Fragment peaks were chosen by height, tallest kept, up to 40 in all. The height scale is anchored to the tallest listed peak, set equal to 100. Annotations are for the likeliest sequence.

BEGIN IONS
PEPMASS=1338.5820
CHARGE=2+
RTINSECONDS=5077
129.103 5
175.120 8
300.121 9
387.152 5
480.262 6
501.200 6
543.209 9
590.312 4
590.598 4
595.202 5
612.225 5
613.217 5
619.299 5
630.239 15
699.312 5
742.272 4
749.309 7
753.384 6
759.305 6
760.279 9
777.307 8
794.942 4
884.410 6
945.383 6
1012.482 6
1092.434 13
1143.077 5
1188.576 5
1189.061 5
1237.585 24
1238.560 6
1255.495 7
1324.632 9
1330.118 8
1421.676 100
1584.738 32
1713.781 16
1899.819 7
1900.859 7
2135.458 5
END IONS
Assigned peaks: 175.120 y1+ | 300.121 b3+ | 387.152 b4+ | 501.200 b5+ | 543.209 internal PDSNE | 590.312 y5+ | 612.225 b6-H2O+ | 613.217 b6-NH3+ | 630.239 b6+ | 749.309 a7+ | 753.384 y6+ | 759.305 b7-H2O+ | 760.279 b7-NH3+ | 777.307 b7+ | 884.410 y7+ | 945.383 b8-H2O+ | 1012.482 y8+ | 1092.434 b9+ | 1237.585 y10+ | 1255.495 b10+ | 1324.632 y11+ | 1421.676 y12+ | 1584.738 y13+ | 1713.781 y14+
Best candidate: SPDSNEFWEYPSPQQMYNAMVR
Match probability: 99%
Could also be: none found
Modifications: none; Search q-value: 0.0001; From protein: Holocytochrome-c synthase (CYC3, P06182); Protein positions: 85-106; Taxon: Saccharomyces cerevisiae; Order not fixed by the main ion series: S1-D3, P13-Q14, N18-V21

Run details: Source species: Saccharomyces cerevisiae. The sample was digested using trypsin. Fragmentation: HCD.